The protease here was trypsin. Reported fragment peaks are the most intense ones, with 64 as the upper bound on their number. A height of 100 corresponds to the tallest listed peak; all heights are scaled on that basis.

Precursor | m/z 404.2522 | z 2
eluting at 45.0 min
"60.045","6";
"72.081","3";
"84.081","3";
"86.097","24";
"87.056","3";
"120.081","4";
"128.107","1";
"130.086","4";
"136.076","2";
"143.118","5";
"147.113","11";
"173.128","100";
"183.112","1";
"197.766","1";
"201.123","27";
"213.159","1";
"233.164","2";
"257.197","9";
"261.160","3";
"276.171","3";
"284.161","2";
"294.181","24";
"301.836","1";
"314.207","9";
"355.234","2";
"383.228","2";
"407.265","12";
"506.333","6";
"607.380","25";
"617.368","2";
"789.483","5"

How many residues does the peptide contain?
7 residues long.

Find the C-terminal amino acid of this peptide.
Lysine, symbol K.

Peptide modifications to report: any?
No modification to report.

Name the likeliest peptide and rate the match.
SLTVIFK
Match confidence: almost certain, 99%

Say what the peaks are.
147.113 y1 | 294.181 y2 | 407.265 y3 | 506.333 y4 | 607.380 y5 | 201.123 b2 | 130.086 y1-NH3 | 276.171 y2-H2O | 183.112 b2-H2O | 284.161 b3-H2O | 383.228 b4-H2O | 60.045 a1 | 173.128 a2 | 213.159 VI internal | 233.164 IF-CO internal | 261.160 IF internal | 314.207 LTV internal | 72.081 immonium V | 84.081 immonium K-NH3 | 86.097 immonium L/I | 120.081 immonium F

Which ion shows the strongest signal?
What appears at m/z 173.128 is a2, namely the first 2 residues (SL), charge 1+, minus CO.

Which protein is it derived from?
DEAD/DEAH box helicase (SMACR_01134, A0A8S8ZM46), residues 1774 to 1780.

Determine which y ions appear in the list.
y1, y2, y3, y4 and y5.